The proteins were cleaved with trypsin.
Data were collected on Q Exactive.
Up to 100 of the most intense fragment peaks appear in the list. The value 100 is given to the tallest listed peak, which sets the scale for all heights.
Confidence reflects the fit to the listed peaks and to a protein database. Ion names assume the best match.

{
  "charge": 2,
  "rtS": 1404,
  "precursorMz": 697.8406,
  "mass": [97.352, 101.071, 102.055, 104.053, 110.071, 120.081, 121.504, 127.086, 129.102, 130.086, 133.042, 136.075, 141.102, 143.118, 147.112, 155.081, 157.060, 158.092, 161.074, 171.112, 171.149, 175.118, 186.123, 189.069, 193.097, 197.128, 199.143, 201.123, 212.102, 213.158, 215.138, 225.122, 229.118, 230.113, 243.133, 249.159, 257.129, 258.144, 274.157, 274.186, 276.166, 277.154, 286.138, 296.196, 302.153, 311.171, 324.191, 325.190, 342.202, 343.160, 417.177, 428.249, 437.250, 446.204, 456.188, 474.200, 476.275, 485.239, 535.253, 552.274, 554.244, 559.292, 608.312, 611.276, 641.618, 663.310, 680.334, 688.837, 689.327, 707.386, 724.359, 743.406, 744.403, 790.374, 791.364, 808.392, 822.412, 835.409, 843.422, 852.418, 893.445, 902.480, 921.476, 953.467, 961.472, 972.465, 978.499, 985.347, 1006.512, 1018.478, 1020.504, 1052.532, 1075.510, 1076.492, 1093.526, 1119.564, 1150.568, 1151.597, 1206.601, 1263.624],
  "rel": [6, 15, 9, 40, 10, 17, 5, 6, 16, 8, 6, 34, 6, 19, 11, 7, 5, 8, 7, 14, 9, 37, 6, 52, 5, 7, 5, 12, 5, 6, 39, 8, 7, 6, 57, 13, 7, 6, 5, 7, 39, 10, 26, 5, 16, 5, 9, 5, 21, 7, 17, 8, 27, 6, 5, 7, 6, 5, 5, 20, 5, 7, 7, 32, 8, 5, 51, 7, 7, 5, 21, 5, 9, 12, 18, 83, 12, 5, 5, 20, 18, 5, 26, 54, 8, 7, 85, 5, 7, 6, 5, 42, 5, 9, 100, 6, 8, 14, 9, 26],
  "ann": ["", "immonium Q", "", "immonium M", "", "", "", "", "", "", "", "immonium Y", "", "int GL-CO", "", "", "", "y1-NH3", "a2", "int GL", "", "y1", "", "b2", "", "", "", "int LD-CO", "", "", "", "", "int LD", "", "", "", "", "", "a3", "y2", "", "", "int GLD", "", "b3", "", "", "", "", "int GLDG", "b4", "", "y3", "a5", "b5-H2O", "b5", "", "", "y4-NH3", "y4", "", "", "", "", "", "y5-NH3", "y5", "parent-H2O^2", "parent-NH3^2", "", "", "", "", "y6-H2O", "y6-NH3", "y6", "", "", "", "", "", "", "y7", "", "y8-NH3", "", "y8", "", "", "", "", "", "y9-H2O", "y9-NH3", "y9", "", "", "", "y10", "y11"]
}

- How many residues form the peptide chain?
  12 residues.

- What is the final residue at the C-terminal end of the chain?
  Arginine, written R.

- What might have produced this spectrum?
  MGLDGLQQDYVR
Assignment confidence: 0.99
Other possibilities: n/a
Looks chimeric with: ELVVTQLGYDTR (2+, m/z 697.37): 243.133 (b2) | 276.166 (y2) | 342.202 (b3) | 611.276 (y5) | 724.359 (y6) | 852.418 (y7) | 953.467 (y8) | 1052.532 (y9) | 1151.597 (y10)